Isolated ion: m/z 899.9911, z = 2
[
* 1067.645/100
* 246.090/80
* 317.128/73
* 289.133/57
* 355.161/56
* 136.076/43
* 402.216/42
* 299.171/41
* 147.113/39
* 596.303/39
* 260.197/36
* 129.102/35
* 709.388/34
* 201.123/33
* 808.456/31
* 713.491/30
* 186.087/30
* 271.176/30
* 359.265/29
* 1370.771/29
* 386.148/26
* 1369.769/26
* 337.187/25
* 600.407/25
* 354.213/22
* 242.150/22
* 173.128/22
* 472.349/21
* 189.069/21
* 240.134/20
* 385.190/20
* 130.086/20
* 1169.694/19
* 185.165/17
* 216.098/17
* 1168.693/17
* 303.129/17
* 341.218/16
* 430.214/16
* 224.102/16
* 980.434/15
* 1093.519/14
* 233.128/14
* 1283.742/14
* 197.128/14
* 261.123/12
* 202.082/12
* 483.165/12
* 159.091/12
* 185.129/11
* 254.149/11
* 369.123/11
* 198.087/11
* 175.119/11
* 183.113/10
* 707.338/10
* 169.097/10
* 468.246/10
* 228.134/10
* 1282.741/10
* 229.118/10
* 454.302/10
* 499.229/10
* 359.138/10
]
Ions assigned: 129.102 [y1-18] | 130.086 [y1-17] | 147.113 [y1] | 186.087 [int GGA] | 189.069 [b2] | 240.134 [int PAA] | 242.150 [int GAL] | 246.090 [b3] | 260.197 [y2] | 289.133 [a4] | 299.171 [int GGAL] | 303.129 [int SNT] | 317.128 [b4] | 341.218 [int GAIV] | 355.161 [int PAAD] | 359.265 [y3] | 402.216 [a5] | 430.214 [b5] | 468.246 [int PAADL] | 472.349 [y4] | 499.229 [b6-18] | 600.407 [y6] | 713.491 [y7] | 1067.645 [y11] | 1168.693 [y12] | 1169.694 [y12 isotope] | 1282.741 [y13] | 1283.742 [y13 isotope] | 1369.769 [y14] | 1370.771 [y14 isotope]
Putative peptide: MGGALSNTPAADLGAIVIK
Confidence: 0.99
Mods: none
Theoretical neutral mass: 1797.9659 Da
Error: +1.0 ppm
Intensity explained: 61%
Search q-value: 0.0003
Precursor neutral mass: 1797.968 Da

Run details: Enzyme used for proteolysis: trypsin. MS/MS on Q Exactive, fragmentation by HCD.